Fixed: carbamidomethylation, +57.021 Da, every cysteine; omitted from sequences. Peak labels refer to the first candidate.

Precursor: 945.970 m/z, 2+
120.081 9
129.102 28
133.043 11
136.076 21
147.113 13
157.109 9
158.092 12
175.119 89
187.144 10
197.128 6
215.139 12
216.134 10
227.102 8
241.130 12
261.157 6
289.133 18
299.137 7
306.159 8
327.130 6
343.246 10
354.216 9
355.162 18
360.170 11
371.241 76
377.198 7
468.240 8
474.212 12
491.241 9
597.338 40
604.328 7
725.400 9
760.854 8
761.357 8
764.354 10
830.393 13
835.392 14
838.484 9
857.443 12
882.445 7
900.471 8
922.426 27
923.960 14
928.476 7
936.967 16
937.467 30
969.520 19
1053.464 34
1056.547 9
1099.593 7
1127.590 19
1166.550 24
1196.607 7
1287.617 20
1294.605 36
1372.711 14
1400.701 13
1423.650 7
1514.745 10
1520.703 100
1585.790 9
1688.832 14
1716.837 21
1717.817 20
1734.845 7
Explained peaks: y1 +R = 175.119, y2 +M = 306.159, y3 +A = 377.198, y4 +N = 491.241, y5 +I = 604.328, y6 +C = 764.354, y7 +A = 835.392, y8 +S = 922.426, y9 +M = 1053.464, y10 +L = 1166.550, y11 +Q = 1294.605, y12 +E = 1423.650, y13 +P = 1520.703, y13^2 = 760.854, b3 +VTR(+14.02) = 371.241, b5 +PE = 597.338, b6 +Q = 725.400, b7 +L = 838.484, b8 +M = 969.520, b9 +S = 1056.547, b10 +A = 1127.590, b11 +C = 1287.617, b12 +I = 1400.701, b13 +N = 1514.745, b14 +A = 1585.790, b15 +M = 1716.837, y1-H2O = 157.109, y1-NH3 = 158.092, y2-NH3 = 289.133, y3-NH3 = 360.170, y4-NH3 = 474.212, b3-NH3 = 354.216, a3 = 343.246, a10 = 1099.593, a12 = 1372.711, a15 = 1688.832, prec-H2O^2 = 936.967, prec-NH3^2 = 937.467, internal PE = 227.102, internal PEQ = 355.162, C(cam) immonium = 133.043, y13^2 13C = 761.357
Peptide matches: {"VTR(+14.02)PEQLMSACINAMR": "55%"}
Precursor neutral mass: 1889.925 Da

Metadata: Protease: trypsin. Mass spectrometer: Q Exactive HF. Fragmentation method: HCD.